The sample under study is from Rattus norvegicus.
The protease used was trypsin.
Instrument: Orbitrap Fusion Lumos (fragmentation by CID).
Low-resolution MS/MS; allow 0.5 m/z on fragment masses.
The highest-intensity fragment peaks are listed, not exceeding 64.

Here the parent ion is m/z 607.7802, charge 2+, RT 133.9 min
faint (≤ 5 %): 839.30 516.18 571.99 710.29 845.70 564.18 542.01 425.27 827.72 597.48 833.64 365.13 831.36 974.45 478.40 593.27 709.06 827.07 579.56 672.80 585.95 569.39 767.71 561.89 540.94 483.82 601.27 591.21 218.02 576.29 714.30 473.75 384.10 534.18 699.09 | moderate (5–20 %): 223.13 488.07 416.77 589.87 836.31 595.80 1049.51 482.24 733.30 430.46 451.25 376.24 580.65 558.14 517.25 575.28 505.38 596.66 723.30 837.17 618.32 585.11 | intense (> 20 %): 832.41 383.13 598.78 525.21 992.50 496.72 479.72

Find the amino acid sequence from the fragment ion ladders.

In neutral form, the 2+ precursor at m/z 607.7802 has a mass of 1213.546 Da.

y series read C-terminus first; origin at water plus a proton (19.018):
y2 223.13: +204.11 = a gap that could be F + G, or G + M(+15.99)
y3 383.13: +160.00 = C(+57.02)
y4 482.24: +99.11 = V
Whole peptide (MH+) minus the last y ion: 732.31 = a gap, not read here

The b series goes from the N-terminus, and its starting value is a proton (1.007):
b2 430.46: +429.45 = a gap that could be A + E, or L/I + S, or T + V, after taking off the terminal +229.16
b3 517.25: +86.79 = S
b4 618.32: +101.07 = T
b5 733.30: +114.98 = D
b6 832.41: +99.11 = V
b7 992.50: +160.09 = C(+57.02)
b8 1049.51: +57.01 = G
Last b -> MH+ - H2O (whole peptide): 147.03 = F

These singly charged ions give only part of the sequence: {429.45}STDVC(+57.02)GF.

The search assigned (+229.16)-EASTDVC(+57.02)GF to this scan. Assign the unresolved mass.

The gap of 429.45 is (+229.16)-EA, calculated 429.243.
Whole peptide: calculated 1213.549 Da, measured 1213.546.

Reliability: almost certain
Identified fragments: 223.13 [y2]; 365.13 [y3-H2O]; 383.13 [y3]; 384.10 [y3 iso1]; 430.46 [b2]; 482.24 [y4]; 517.25 [b3]; 598.78 [precursor-H2O++]; 618.32 [b4]; 733.30 [b5]; 832.41 [b6]; 974.45 [b7-H2O]; 992.50 [b7]; 1049.51 [b8]